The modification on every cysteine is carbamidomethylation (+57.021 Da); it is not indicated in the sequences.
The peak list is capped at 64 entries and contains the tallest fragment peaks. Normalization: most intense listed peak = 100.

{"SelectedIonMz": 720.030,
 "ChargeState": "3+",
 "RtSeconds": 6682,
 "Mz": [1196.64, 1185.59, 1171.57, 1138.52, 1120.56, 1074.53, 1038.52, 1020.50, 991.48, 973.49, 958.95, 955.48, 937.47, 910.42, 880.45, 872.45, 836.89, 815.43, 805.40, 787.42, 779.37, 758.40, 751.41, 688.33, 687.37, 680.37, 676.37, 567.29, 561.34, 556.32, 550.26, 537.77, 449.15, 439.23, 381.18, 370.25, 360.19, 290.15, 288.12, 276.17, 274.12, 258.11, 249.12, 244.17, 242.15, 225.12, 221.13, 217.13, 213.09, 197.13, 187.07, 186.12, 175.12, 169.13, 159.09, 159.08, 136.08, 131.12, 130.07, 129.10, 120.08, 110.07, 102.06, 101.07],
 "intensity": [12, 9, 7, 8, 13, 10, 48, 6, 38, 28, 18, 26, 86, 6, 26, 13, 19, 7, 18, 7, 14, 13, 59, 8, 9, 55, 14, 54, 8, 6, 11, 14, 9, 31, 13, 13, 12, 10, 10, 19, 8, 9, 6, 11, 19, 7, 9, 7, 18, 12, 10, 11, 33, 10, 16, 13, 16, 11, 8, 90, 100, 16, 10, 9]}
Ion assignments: 175.12 y1 +R | 276.17 y2 +T | 439.23 y3 +Y | 567.29 y4 +Q | 680.37 y5 +L | 751.41 y6 +A | 880.45 y7 +E | 937.47 y8 +G | 1038.52 y9 +T | 1185.59 y10 +F | 958.95 y17++ | 370.25 b3 +KLQ | 556.32 b4 +W | 687.37 b5 +M | 758.40 b6 +A | 815.43 b7 +G | 872.45 b8 +G | 973.49 b9 +T | 1120.56 b10 +F | 550.26 y4-NH3 | 955.48 b9-H2O | 159.08 int(GT) | 187.07 int(GE) | 221.13 int(TF-CO) | 242.15 int(LQ) | 249.12 int(TF) | 258.11 int(GEA) | 288.12 int(TGE) | 101.07 immonium Q | 102.06 immonium E | 120.08 immonium F | 136.08 immonium Y | 159.09 immonium W
What it could be: {"KLQWMAGGTFTGEALQYTR": 0.99}
Modifications: none | Intensity explained: 64% | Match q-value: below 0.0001 | Protein match: Collagen alpha-1(VI) chain (Col6a1, Q04857) | Protein positions: 692-710 | Order taken from the database: K1-L2

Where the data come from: Derived from Mus musculus. The sample: genotype: wild type; material: spleen; extract: integral membrane fraction (carbonate-extracted); time: adult. The proteins had been digested by trypsin.